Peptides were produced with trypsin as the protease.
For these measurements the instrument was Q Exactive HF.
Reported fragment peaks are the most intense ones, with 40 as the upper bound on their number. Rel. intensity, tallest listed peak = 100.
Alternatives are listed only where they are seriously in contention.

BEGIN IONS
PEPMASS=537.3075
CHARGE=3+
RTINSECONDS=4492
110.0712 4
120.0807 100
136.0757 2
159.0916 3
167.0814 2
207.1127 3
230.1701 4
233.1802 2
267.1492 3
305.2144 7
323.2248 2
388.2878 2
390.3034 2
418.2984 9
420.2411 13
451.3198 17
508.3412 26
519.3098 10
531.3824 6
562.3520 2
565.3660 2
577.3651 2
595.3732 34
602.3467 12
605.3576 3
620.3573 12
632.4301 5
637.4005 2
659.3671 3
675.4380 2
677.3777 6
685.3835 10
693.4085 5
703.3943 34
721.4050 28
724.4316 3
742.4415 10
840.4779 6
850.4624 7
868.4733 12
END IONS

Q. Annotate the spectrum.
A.
451.3198,y1 +K[TMTpro]
508.3412,y2 +G
595.3732,y3 +S
742.4415,y4 +F
420.2411,b1 +[TMTpro]-D
519.3098,b2 +V
620.3573,b3 +T
721.4050,b4 +T
868.4733,b5 +F
577.3651,y3-H2O
724.4316,y4-H2O
602.3467,b3-H2O
703.3943,b4-H2O
850.4624,b5-H2O
693.4085,a4
840.4779,a5
120.0807,Imm-F
305.2144,cleaved tag

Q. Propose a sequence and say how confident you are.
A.
1. [TMTpro]-DVTTFFSGK[TMTpro], confident, 99%